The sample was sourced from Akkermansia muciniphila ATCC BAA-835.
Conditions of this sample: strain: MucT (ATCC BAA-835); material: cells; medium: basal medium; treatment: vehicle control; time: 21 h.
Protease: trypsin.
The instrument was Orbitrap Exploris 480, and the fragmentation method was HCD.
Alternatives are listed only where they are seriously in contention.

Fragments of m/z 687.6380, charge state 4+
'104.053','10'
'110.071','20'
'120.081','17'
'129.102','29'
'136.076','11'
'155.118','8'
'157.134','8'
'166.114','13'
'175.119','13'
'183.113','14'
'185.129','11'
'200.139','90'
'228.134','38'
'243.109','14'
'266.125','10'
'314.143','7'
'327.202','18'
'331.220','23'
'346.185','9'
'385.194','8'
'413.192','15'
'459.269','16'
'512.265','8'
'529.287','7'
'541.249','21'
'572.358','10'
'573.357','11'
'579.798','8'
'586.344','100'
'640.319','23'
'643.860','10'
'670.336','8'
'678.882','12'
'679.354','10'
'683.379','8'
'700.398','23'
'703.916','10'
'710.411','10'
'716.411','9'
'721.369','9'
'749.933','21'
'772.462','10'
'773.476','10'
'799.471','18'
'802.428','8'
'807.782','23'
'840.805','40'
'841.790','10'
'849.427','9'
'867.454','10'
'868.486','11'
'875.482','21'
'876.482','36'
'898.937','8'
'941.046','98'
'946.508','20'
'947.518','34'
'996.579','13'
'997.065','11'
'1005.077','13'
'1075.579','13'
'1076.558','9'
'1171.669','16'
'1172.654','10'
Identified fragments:
mz,ion
110.071,immonium H
120.081,immonium F
166.114,y2^2
175.119,y1
200.139,a2
228.134,b2
266.125,internal HQ
327.202,b3
331.220,y2
413.192,internal FHQ
586.344,y10^2
643.860,y11^2
683.379,parent-17^4
700.398,y12^2
721.369,b7-18
749.933,y13^2
799.471,y14^2
807.782,y22^3
840.805,y23^3
849.427,b8-18
867.454,b8
941.046,y17^2
1005.077,y18^2
1171.669,y10
Proposed peptide: NLVGAFHQPSVVVIDPTTLVTLDRR (probable)
Formula: C123H203N35O36
Mass error: +3.6 ppm
Explained intensity: 56%
Bonds covered: 11 of 24
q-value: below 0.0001
Protein: 3-dehydroquinate synthase (aroB, B2URF8)
Protein positions: 153-177
Observed mass: 2746.523 Da
Residues the ladder does not order: N1-L2, G4-H7, P9-V11, P16-D23